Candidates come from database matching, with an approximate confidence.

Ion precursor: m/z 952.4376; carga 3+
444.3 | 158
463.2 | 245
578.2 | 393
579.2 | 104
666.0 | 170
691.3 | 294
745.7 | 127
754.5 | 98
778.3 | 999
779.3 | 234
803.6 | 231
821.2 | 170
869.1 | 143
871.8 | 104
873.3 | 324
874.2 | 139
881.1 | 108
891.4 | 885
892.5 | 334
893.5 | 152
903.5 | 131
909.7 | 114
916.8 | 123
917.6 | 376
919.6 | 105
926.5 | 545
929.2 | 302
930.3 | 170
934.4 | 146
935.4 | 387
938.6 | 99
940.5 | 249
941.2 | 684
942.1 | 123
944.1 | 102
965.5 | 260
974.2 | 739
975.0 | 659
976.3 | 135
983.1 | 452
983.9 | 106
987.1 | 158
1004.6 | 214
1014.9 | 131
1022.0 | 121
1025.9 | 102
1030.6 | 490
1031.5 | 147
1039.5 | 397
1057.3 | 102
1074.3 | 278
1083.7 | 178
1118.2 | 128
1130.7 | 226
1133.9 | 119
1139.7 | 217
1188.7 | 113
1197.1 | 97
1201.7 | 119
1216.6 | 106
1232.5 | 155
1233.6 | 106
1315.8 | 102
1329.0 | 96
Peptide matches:
#1 QASFRPTSVC[Carbamidomethyl]VDC[Carbamidomethyl]DNNILSLDSNSR (confident)
PTMs: carbamidomethylation on C10 and carbamidomethylation on C13
Molecular formula: C115H187N37O44S2
Precursor mass error: -2.3 ppm
Explained intensity: 46%
Bonds covered: 8 of 24
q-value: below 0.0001
Order not fixed by the main ion series: Q1-V9, C10-D12, C13-N16, S22-R25
Interpreted peaks:
444.3 | 158 (unknown)
463.2 | 245 (y4)
578.2 | 393 (y5)
579.2 | 104 (y5 M+1)
666.0 | 170 (unknown)
691.3 | 294 (y6)
745.7 | 127 (unknown)
754.5 | 98 (y13++)
778.3 | 999 (y7)
779.3 | 234 (y7 M+1)
803.6 | 231 (unknown)
821.2 | 170 (unknown)
869.1 | 143 (unknown)
871.8 | 104 (unknown)
873.3 | 324 (unknown)
874.2 | 139 (unknown)
881.1 | 108 (unknown)
891.4 | 885 (y8)
892.5 | 334 (y8 M+1)
893.5 | 152 (unknown)
903.5 | 131 (unknown)
909.7 | 114 (unknown)
916.8 | 123 (unknown)
917.6 | 376 (unknown)
919.6 | 105 (unknown)
926.5 | 545 (b16++)
929.2 | 302 (unknown)
930.3 | 170 (unknown)
934.4 | 146 (unknown)
935.4 | 387 (unknown)
938.6 | 99 (unknown)
940.5 | 249 (unknown)
941.2 | 684 (y16++)
942.1 | 123 (unknown)
944.1 | 102 (unknown)
965.5 | 260 (unknown)
974.2 | 739 (unknown)
975.0 | 659 (unknown)
976.3 | 135 (unknown)
983.1 | 452 (b17++)
983.9 | 106 (unknown)
987.1 | 158 (unknown)
1004.6 | 214 (y9)
1014.9 | 131 (unknown)
1022.0 | 121 (unknown)
1025.9 | 102 (unknown)
1030.6 | 490 (b18-H2O++)
1031.5 | 147 (unknown)
1039.5 | 397 (b18++)
1057.3 | 102 (unknown)
1074.3 | 278 (unknown)
1083.7 | 178 (unknown)
1118.2 | 128 (unknown)
1130.7 | 226 (b20-H2O++)
1133.9 | 119 (unknown)
1139.7 | 217 (b20++)
1188.7 | 113 (unknown)
1197.1 | 97 (b21++)
1201.7 | 119 (unknown)
1216.6 | 106 (b11-NH3)
1232.5 | 155 (unknown)
1233.6 | 106 (unknown)
1315.8 | 102 (unknown)
1329.0 | 96 (unknown)

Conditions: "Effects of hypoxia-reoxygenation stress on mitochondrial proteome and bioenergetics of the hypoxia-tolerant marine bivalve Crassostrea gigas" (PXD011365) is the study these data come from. Sample from Magallana gigas. Sample conditions: material: gill mitochondria; extract: phosphoprotein-enriched mitochondrial proteins. Enzyme: trypsin. Fragment m/z values are accurate only to about 0.5.